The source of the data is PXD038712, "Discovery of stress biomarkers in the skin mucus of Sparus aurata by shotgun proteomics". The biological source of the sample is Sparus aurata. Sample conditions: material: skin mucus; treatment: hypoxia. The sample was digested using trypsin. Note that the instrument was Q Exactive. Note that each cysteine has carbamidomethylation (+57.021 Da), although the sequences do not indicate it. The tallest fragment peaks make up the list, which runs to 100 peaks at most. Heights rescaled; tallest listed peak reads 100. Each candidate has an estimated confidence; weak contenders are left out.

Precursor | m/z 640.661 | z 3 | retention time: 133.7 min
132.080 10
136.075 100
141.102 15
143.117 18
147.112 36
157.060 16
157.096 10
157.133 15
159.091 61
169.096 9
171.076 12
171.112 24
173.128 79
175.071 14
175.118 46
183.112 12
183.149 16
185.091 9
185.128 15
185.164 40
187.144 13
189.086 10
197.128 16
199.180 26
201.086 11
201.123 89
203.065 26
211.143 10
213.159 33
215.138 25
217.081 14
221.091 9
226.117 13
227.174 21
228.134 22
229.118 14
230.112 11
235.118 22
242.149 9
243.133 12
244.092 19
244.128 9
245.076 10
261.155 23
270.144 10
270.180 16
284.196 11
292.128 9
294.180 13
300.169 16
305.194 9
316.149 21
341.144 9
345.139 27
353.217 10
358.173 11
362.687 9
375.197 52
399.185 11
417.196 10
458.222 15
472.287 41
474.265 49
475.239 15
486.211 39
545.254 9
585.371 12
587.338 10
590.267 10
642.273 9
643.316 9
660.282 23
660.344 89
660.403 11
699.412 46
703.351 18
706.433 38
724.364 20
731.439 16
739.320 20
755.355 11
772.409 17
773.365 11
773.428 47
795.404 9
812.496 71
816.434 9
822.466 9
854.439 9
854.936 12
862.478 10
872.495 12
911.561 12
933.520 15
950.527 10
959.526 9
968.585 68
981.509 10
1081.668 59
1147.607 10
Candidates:
1. SDLTQDISTSVLWVNNK, probability 99%
Mods: none
Formula: C83H134N22O30
Calculated monoisotopic mass: 1918.9636 Da
Matched intensity: 28%
Source protein: Glycine N-methyltransferase (GNMT, A0A671WPK4)
Order taken from the database: S1-D2, S8-T9
Fragment ions: y(1) (147.11), imm(W) (159.09), a(2) (175.07), b(2) (203.07), y(2)-NH3 (244.13), y(2) (261.16), b(3) (316.15), int TQD (345.14), y(3)-NH3 (358.17), y(3) (375.20), b(4)-H2O (399.19), b(4) (417.20), int DLTQ (458.22), y(4) (474.27), b(5) (545.25), b(6)-H2O (642.27), y(5)-NH3 (643.32), b(6) (660.28), y(5) (660.34), b(7)-H2O (755.36), b(7) (773.37), y(6) (773.43), y(7) (872.50), y(8) (959.53), y(10) (1147.61)